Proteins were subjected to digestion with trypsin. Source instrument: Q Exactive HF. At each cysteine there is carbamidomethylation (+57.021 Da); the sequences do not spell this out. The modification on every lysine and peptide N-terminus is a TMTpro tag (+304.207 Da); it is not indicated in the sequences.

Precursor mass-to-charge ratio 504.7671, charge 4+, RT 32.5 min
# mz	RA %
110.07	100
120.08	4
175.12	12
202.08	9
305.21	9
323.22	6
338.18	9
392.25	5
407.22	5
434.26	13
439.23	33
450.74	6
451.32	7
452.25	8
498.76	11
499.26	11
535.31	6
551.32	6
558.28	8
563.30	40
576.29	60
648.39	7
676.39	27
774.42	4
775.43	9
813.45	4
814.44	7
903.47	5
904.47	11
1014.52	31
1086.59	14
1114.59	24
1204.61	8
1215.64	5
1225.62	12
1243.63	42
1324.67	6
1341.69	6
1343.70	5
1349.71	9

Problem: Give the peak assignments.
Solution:
110.07  immonium H
175.12  y1
202.08  SN internal
305.21  cleaved tag
338.18  y2
407.22  b4++
434.26  b1
439.23  y3
450.74  b5++
498.76  b6-H2O++
499.26  b6-H2O++ iso1
535.31  a2
558.28  y4-H2O
563.30  b2
576.29  y4
648.39  a3
676.39  b3
774.42  y6
813.45  b4
903.47  y7
1014.52  b6
1324.67  b9-NH3
1341.69  b9

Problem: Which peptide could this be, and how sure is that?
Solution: EEIHSNVEVVHTYR (very high)